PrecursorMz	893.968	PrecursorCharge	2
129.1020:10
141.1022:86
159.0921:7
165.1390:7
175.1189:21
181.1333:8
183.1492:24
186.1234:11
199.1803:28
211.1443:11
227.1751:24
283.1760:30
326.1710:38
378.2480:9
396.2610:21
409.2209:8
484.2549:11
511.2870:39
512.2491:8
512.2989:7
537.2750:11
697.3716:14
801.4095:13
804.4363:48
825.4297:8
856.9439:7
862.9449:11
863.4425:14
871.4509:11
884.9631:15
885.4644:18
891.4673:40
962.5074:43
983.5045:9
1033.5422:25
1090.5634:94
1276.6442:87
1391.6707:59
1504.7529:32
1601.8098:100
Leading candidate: [+57.0215]-KPIDWGAASPAVQSFR (confidence 75%); alternatively K[+57.0215]PIDWGAASPAVQSFR (confidence 10%)
Precursor neutral mass: 1785.921 Da
Ions assigned under the best match:
* 175.1189 = y1
* 409.2209 = y3
* 537.2750 = y4
* 804.4363 = y7
* 891.4673 = y8
* 962.5074 = y9
* 1033.5422 = y10
* 1090.5634 = y11
* 1276.6442 = y12
* 1391.6707 = y13
* 1504.7529 = y14
* 1601.8098 = y15
* 801.4095 = y15++
* 186.1234 = b1
* 283.1760 = b2
* 396.2610 = b3
* 511.2870 = b4
* 697.3716 = b5
* 825.4297 = b7
* 983.5045 = b9
* 378.2480 = b3-H2O
* 884.9631 = precursor-H2O++
* 183.1492 = PI-CO internal
* 211.1443 = PI internal
* 326.1710 = PID internal
* 512.2491 = PIDW internal
* 159.0921 = Imm-W
* 885.4644 = precursor-H2O++ iso1

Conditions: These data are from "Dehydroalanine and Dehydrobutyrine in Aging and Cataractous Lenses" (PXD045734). This sample is of Homo sapiens origin. Conditions of this sample: material: lens fiber cells; extract: urea-insoluble fraction; lens region: cortex. Cleavage enzyme: trypsin. The measurements used Q Exactive as the mass spectrometer and HCD for fragmentation.